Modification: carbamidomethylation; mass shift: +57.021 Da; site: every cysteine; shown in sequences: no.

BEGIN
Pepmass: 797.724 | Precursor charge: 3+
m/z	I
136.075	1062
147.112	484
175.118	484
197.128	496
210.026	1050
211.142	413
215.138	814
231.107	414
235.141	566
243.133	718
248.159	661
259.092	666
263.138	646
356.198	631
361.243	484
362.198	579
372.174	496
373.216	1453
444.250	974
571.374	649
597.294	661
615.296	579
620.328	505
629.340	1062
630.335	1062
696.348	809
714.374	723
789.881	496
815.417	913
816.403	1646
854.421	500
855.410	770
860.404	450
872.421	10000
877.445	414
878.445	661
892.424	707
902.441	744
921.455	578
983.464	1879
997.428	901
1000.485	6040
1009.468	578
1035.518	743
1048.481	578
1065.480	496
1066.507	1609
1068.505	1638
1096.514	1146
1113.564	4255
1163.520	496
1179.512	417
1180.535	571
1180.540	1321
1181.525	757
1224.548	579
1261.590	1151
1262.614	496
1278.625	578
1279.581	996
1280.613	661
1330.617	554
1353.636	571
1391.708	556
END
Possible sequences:
#1 EEVKEVYMGNVLQGGEGQAPTR [99%]
Mods: none
Calculated monoisotopic mass: 2390.1536 Da
Bonds covered: 14 of 21
Neutral mass: 2390.150 Da
Order not fixed by the main ion series: V3-E5, M8-G9, G15-E16, G17-Q18, P20-T21
Peak annotations: 872.42 y9 | 1000.49 y10 | 1113.56 y11 | 983.46 y10-NH3 | 373.22 y3 | 1261.59 b11-NH3 | 136.08 imm Y | 629.34 y6 | 444.25 y4 | 815.42 y8 | 696.35 b12 2+ | 855.41 y9-NH3 | 714.37 b6 | 259.09 b2 | 597.29 b5-H2O | 263.14 internal VY | 356.20 y3-NH3 | 615.30 b5 | 1048.48 b9-NH3 | 1278.63 b11 | 1391.71 b12 | 854.42 y9-H2O | 1065.48 b9 | 175.12 y1 | 860.40 b7-NH3 | 1179.51 b10 | 877.45 b7

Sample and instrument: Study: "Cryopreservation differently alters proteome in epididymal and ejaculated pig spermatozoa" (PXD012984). The sample was prepared from Sus scrofa domesticus. The sample: material: spermatozoa. The digest was prepared with trypsin. Which instrument? TripleTOF 5600.